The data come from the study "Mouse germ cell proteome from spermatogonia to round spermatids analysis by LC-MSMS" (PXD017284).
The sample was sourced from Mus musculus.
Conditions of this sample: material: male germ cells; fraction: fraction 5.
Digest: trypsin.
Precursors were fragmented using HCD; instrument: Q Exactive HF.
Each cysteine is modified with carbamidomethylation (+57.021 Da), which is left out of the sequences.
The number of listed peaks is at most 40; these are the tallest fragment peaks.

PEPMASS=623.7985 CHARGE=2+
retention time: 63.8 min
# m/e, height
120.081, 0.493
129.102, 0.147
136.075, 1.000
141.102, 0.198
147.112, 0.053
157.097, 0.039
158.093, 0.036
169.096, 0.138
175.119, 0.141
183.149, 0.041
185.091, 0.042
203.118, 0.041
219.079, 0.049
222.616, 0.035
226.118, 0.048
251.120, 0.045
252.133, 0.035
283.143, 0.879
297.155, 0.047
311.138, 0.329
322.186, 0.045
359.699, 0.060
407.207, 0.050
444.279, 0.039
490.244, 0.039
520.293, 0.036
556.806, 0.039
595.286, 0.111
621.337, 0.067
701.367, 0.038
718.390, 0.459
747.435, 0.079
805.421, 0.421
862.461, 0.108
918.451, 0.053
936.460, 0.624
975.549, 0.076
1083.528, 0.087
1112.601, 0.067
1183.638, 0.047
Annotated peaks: 120.081 [imm. F]; 136.075 [imm. Y]; 157.097 [internal SP-CO]; 158.093 [y1-NH3]; 175.119 [y1]; 185.091 [internal SP]; 219.079 [internal MS]; 283.143 [a2]; 311.138 [b2]; 359.699 [y6 2+]; 407.207 [y3]; 520.293 [y4]; 621.337 [y5]; 701.367 [y6-NH3]; 718.390 [y6]; 805.421 [y7]; 918.451 [y8-H2O]; 936.460 [y8]; 1083.528 [y9]
Sequence: YFMSPTLTMR (0.99)
Formula: C56H87N13O15S2
Calculated mass: 1245.5886 Da
Matched intensity: 77%
Cleavages seen: 8 of 9
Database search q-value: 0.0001
Residues whose order the peaks leave open: T8-M9